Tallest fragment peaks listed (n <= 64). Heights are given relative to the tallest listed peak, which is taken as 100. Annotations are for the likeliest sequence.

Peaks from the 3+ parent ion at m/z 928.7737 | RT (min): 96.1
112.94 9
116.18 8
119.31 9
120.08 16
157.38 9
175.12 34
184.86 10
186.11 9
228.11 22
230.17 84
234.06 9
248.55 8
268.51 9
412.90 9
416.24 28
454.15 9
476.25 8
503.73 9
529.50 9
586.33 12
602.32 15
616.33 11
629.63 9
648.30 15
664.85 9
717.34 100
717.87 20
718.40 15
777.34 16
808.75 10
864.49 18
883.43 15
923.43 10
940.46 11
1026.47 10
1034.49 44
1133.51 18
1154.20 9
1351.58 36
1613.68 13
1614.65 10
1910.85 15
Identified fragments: y1 = 175.12; y5 = 648.30; y6 = 777.34; y9 = 1133.51; y11 = 1351.58; y13 = 1613.68; y15++ = 1034.49; b1 = 416.24; b2 = 602.32; b3 = 717.34; b5++ = 586.33; b10++ = 883.43; imm(F) = 120.08; intact tag = 230.17
Best match: (tmt)-WWDPK(tmt)FDSMNLEEAC(cam)LER 99%
Modified residues: a TMT 6/10/11-plex tag on the N-terminus, a TMT 6/10/11-plex tag on K5 and carbamidomethylation on C15 | Precursor error: -16.5 ppm | Intensity explained: 60% | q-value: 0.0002

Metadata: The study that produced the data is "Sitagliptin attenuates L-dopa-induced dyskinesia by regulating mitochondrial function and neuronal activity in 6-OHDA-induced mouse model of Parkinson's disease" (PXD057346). The analysed material came from Mus musculus. Recorded for this sample: run type: fraction series; material: striatum; mixed conditions: vehicle + L-dopa and sitagliptin + L-dopa; fraction: fraction 03. Protein digestion was performed with trypsin. The instrument was Orbitrap Exploris 240, and the fragmentation method was HCD.